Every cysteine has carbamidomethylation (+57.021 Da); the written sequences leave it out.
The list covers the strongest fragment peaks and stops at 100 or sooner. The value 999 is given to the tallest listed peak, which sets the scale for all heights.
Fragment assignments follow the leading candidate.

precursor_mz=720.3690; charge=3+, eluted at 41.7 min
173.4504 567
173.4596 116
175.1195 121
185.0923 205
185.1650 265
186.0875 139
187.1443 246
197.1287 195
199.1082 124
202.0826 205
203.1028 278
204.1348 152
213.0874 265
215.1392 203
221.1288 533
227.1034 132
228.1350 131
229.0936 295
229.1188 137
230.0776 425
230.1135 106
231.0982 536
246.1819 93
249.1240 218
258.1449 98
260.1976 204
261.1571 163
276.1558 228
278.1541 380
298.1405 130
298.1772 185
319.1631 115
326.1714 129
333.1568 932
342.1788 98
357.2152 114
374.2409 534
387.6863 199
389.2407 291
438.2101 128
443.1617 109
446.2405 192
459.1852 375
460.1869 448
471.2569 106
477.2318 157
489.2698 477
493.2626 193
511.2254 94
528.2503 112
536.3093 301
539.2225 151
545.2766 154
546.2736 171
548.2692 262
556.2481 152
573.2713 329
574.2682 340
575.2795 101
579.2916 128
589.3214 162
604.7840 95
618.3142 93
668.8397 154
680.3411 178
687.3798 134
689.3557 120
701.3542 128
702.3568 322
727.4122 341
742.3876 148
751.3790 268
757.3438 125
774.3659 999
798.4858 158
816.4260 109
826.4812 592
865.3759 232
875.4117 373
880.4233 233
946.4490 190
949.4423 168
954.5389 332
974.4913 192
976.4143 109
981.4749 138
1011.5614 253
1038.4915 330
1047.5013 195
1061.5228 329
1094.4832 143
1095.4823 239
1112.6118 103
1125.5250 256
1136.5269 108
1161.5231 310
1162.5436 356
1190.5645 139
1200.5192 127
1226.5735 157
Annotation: 261.1571 (y2+ +NK) | 477.2318 (y4+ +SE) | 548.2692 (y5+ +A) | 774.3659 (y7+ +PE) | 387.6863 (y7++) | 875.4117 (y8+ +T) | 438.2101 (y8++) | 946.4490 (y9+ +A) | 1047.5013 (y10+ +T) | 727.4122 (b6+) | 826.4812 (b7+ +V) | 954.5389 (b8+ +Q) | 1011.5614 (b9+ +G) | 1112.6118 (b10+ +T) | 230.1135 (y4-H2O++) | 757.3438 (y7-NH3+) | 185.1650 (a2+) | 798.4858 (a7+) | 298.1405 (internal-PEA)
Interpretation: LVQRETVQGTTATPEASENK (very high, 99%)
PTMs: none | Chemical formula: C89H151N27O35 | Theoretical neutral mass: 2158.0866 Da | Matched intensity: 22% | Bonds covered: 11 of 19 | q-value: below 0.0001 | Source protein: OmpA family protein (DNF10_04720, A0A323U0H2) | Observed mass: 2158.085 Da | Residues the ladder does not order: L1-T6, P14-E15, S17-E18, N19-K20
Likely co-fragmented peptide: LTTSGTEATM[Oxidation]SAVR, charge 2, m/z 720.85; its peaks: 175.1195 (y1+) | 215.1392 (b2+) | 579.2916 (y5+) | 680.3411 (y6+) | 751.3790 (y7+) | 880.4233 (y8+) | 981.4749 (y9+) | 1038.4915 (y10+) | 1125.5250 (y11+) | 1226.5735 (y12+)

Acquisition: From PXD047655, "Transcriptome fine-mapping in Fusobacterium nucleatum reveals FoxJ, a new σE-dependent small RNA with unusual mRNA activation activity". organism=Fusobacterium nucleatum subsp. nucleatum ATCC 23726. The sample: strain: ATCC 23726; material: cells; genome: NZ_CP028109.1. enzyme=trypsin. Fragmentation by HCD; spectra measured on Orbitrap Fusion.